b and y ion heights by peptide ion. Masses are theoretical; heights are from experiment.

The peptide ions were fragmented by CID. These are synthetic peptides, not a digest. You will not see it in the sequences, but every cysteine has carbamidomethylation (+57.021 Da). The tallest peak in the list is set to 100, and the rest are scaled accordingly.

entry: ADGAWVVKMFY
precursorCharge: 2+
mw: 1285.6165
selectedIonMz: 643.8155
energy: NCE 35
mass: [182.081,187.071,244.093,315.130,329.150,344.180,414.224,460.190,479.744,486.754,501.209,522.273,550.784,553.279,588.285,600.278,608.297,687.353,699.346,786.422,827.441,958.482,972.501,1043.538,1100.560,1105.550]
relInt: [7,2,10,24,42,1,10,17,5,7,42,3,7,66,100,59,6,85,61,83,15,67,59,1,7,92]
label: ["y1","b2","b3","b4","y2","y5^2","b8^2","y3","b9^2","y7^2","b5","y8^2","y9^2","b10^2","y4","b6","y10^2","y5","b7","y6","b8","b9","y7","y8","y9","b10"]

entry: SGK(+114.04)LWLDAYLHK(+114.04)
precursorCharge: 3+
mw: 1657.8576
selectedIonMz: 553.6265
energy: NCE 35
mass: [199.611,250.645,256.153,261.156,337.685,343.685,373.203,387.199,398.215,400.227,430.717,457.740,487.259,493.259,500.283,511.299,574.790,580.298,631.332,636.840,674.362,686.362,699.862,745.399,757.909,786.420,799.446,860.426,914.473,973.510,985.510,1148.573,1159.589,1261.658,1398.716]
relInt: [6,8,3,18,19,11,38,55,46,32,58,34,55,27,57,87,12,37,10,69,100,90,25,64,30,12,40,92,17,34,12,3,1,1,3]
label: ["y2^2","b4^2","y3^2","y1","y4^2","b5^2","y5^2","b3","y2","b6^2","y6^2","b7^2","y7^2","b8^2","b4","y3","b9^2","y8^2","b10^2","y9^2","y4","b5","b11^2","y5","y10^2","y11^2","b6","y6","b7","y7","b8","b9","y8","b10","b11"]

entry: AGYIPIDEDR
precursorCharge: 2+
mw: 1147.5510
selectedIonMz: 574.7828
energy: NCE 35
mass: [292.129,372.680,405.213,429.222,510.753,534.215,647.299,744.352,857.436]
relInt: [23,3,27,3,3,1,1,100,4]
label: ["b3","y6^2","b4","y7^2","y8^2","y4","y5","y6","y7"]

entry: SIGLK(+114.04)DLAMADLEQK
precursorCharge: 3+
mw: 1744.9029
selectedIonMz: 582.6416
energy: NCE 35
mass: [201.123,258.145,275.171,352.185,371.229,404.214,417.705,421.243,453.223,456.761,509.766,517.298,522.281,557.800,567.279,613.367,615.313,632.325,671.855,688.348,703.362,728.394,736.377,744.890,773.401,800.406,834.403,841.478,905.440,912.515,1043.555]
relInt: [11,4,2,3,5,5,14,3,12,8,2,6,8,13,5,3,5,18,8,23,21,4,2,13,100,6,16,4,5,10,1]
label: ["b2","b3","y2","y6^2","b4","y3","y7^2","b7^2","y8^2","b8^2","y9^2","y4","b9^2","b10^2","y10^2","b5","b11^2","y5","b12^2","y11^2","y6","b6","b13^2","y12^2","y13^2","b14^2","y7","b7","y8","b8","b9"]

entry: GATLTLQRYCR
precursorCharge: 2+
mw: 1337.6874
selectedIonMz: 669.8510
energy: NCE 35
mass: [230.114,335.150,343.198,391.690,421.248,444.245,448.232,498.213,498.756,502.780,555.298,557.329,582.795,605.822,641.340,654.314,685.388,782.373,841.489,895.457,996.504,1004.552,1164.583]
relInt: [38,40,14,19,5,24,26,100,40,7,31,14,7,48,21,24,5,19,57,7,7,48,90]
label: ["b3","y2","b4","y5^2","b8^2","b5","y6^2","y3","y7^2","b9^2","y8^2","b6","b10^2","y9^2","y10^2","y4","b7","y5","b8","y6","y7","b9","b10"]

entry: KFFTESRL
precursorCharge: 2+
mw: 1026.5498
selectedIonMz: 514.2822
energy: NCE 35
mass: [262.647,276.171,375.235,376.701,423.239,448.735,450.235,504.278,524.287,605.325,653.329,752.394,899.462]
relInt: [3,12,30,5,5,9,1,9,1,32,11,97,100]
label: ["b4^2","b2","y3","y6^2","b3","b7^2","y7^2","y4","b4","y5","b5","y6","y7"]

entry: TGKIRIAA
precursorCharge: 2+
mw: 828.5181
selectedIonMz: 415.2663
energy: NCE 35
mass: [159.076,161.092,200.631,274.176,278.682,287.171,335.224,336.232,364.742,370.742,400.255,430.277,543.361,556.357,669.441,671.456,728.478,740.478]
relInt: [7,5,2,2,9,11,12,81,53,76,19,42,100,9,8,13,3,4]
label: ["b2","y2","b4^2","y3","b5^2","b3","b6^2","y6^2","y7^2","b7^2","b4","y4","y5","b5","b6","y6","y7","b7"]

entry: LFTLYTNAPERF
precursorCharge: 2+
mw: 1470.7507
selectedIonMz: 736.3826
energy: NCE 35
mass: [261.160,322.187,362.207,451.230,475.292,499.241,548.283,555.783,606.306,619.320,638.355,653.843,679.841,834.410,853.445,924.483,997.474,1021.535,1110.558,1150.578,1211.605]
relInt: [5,4,8,2,5,2,100,2,20,25,9,34,5,40,6,32,42,1,10,2,17]
label: ["b2","y2","b3","y3","b4","y8^2","y4","y9^2","y10^2","y5","b5","b11^2","y11^2","y7","b7","b8","y8","b9","y9","b10","y10"]

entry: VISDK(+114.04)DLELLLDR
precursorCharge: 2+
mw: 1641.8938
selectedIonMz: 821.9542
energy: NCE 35
mass: [290.146,300.192,403.230,415.219,516.314,614.848,629.398,657.357,672.362,715.878,758.441,772.384,871.525,885.468,986.552,1014.510,1127.594,1228.690,1240.678,1343.717,1353.762,1430.749,1468.789]
relInt: [9,1,28,2,33,14,35,7,11,100,27,20,21,7,34,11,13,10,15,5,9,19,4]
label: ["y2","b3","y3","b4","y4","y9^2","y5","b5","y10^2","y11^2","y6","b6","y7","b7","y8","b8","b9","y9","b10","y10","b11","y11","b12"]